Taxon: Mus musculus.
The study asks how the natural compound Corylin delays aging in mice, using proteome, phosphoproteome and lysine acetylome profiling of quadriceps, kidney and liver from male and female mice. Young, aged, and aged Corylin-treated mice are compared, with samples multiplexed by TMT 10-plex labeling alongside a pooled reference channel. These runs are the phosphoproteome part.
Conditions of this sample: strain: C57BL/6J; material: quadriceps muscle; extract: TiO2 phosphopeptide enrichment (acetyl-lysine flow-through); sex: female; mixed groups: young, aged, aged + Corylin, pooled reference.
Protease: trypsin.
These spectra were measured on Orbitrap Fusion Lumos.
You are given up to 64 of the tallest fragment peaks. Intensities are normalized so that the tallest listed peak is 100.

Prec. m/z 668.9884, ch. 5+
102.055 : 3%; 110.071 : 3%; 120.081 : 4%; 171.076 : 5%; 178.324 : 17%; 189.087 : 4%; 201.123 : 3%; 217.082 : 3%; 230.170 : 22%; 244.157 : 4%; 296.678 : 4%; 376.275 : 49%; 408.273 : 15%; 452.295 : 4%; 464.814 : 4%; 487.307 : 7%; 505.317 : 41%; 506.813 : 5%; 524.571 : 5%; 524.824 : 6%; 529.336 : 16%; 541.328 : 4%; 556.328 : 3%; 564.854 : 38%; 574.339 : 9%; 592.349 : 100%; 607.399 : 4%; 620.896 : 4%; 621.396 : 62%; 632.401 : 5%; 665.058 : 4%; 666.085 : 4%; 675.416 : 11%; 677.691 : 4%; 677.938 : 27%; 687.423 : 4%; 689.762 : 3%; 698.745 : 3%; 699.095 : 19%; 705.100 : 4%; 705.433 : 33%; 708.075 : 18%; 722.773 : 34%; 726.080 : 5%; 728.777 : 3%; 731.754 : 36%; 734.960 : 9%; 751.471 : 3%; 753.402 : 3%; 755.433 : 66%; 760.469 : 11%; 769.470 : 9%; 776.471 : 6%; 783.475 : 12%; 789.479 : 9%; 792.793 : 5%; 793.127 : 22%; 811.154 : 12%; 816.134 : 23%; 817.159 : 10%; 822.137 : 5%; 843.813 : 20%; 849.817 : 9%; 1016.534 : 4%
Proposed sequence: (tmt)-LK(tmt)DLEALLNS(ph)K(tmt)EAALSTALSEK(tmt)
ID confidence: moderate, 65%
Competing matches: (tmt)-LK(tmt)DLEALLNSK(tmt)EAALS(ph)TALSEK(tmt), very weak, 20%; (tmt)-LK(tmt)DLEALLNSK(tmt)EAALST(ph)ALSEK(tmt), very weak, 10%
The site of the modification is ambiguous.
From protein: Prelamin-A/C (Lmna, P48678); Residues: 134-155; Taxon: Mus musculus
Matched peaks under the best match:
imm. E: 102.055
internal-ST-H2O: 171.076
internal-ST: 189.087
internal-LS: 201.123
internal-SE: 217.082
intact tag: 230.170
y2-H2O++: 244.157
y3++: 296.678
y1: 376.275
b3++: 408.273
b4++: 464.814
y2-H2O: 487.307
y2: 505.317
b5++: 529.336
b6++: 564.854
y3-H2O: 574.339
y3: 592.349
b7++: 621.396
b11+++: 665.058
b8++: 677.938
y4-H2O: 687.423
y4: 705.433
b12+++: 708.075
b13+++: 731.754
b9++: 734.960
b14+++: 755.433
b10-H3PO4++: 769.470
y5: 776.471
b15+++: 793.127
b16+++: 822.137